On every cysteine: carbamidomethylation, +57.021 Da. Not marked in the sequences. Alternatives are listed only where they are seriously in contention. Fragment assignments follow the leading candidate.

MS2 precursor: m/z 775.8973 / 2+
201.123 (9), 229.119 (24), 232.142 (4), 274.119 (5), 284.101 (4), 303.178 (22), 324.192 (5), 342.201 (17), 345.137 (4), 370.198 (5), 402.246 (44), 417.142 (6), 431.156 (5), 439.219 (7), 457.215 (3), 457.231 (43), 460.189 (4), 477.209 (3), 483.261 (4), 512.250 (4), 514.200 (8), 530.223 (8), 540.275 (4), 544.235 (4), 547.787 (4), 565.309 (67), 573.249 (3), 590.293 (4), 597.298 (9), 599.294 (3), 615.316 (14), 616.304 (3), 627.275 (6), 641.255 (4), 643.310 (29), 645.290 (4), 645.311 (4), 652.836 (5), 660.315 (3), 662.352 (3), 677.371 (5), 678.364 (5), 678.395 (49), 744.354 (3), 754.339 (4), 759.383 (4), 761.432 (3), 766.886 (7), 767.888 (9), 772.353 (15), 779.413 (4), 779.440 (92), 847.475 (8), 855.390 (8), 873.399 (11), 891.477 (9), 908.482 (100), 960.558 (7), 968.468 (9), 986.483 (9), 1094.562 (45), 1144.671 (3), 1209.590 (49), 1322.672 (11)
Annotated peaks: y2 +GR 232.142, y3 +A 303.178, y4 +V 402.246, y5 +Y 565.309, y6 +L 678.395, y7 +T 779.440, y8 +E 908.482, y9 +W 1094.562, y9++ 547.787, y10 +D 1209.590, y11 +L 1322.672, b2 +DL 229.119, b3 +L 342.201, b4 +D 457.231, b5 +W 643.310, b6 +E 772.353, b7 +T 873.399, b8 +L 986.483, y7-H2O 761.432, y11-H2O++ 652.836, b3-H2O 324.192, b4-H2O 439.219, b6-H2O 754.339, b7-H2O 855.390, b8-H2O 968.468, a2 201.123, a5 615.316, a6 744.354, parent-H2O++ 766.886, int(DWE) 431.156
Leading candidate: DLLDWETLYVAGR
Confidence in the match: almost certain
Molecular formula: C71H107N17O22; Monoisotopic mass: 1549.7777 Da; Precursor error: +1.5 ppm; Share of listed intensity explained: 81%; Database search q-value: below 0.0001; Order not fixed by the main ion series: D1-L2, G12-R13

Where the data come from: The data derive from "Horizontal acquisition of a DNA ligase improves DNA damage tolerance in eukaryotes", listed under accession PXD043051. This sample is of Adineta vaga origin. The sample: material: whole animal soluble protein extract. The protein sample was treated with trypsin for digestion. Run on timsTOF Pro.